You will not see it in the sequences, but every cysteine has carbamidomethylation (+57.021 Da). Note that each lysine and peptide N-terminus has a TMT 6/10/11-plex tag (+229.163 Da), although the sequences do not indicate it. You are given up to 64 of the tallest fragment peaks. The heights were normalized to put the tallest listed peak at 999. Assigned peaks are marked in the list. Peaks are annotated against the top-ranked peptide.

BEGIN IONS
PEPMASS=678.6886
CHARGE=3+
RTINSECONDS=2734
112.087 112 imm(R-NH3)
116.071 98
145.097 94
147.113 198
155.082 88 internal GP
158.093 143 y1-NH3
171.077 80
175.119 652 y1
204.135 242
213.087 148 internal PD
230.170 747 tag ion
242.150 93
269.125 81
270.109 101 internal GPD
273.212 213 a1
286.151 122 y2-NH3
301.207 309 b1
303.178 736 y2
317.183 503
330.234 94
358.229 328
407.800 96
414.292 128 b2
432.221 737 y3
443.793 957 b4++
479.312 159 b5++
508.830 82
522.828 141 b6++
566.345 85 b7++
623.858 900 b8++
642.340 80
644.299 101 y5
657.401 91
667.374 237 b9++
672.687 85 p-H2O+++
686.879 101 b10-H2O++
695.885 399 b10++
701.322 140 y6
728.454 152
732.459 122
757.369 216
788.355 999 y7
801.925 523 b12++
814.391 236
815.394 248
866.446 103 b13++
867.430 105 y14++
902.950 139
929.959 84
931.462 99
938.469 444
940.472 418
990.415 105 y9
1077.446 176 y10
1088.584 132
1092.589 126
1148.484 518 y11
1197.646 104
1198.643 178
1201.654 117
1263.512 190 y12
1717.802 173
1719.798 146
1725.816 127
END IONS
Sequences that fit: {"ALKDASSDSGPDEQR": "secure"}
PTMs: only the fixed ones
Formula: C78[13C]8H142N22[15N]2O32
Share of listed intensity explained: 65%
Bond coverage: 13 of 14
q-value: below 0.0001
Protein's organism: Drosophila melanogaster
Observed mass: 2033.044 Da
Residues whose order the peaks leave open: P11-D12

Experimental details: organism=Drosophila melanogaster. Conditions of this sample: extract: iPOND streptavidin pull-down of EdU-labelled nascent chromatin; multiplexed conditions: EdU pulse and thymidine chase replicates. The peptides result from digestion with trypsin. Fragmentation method: HCD.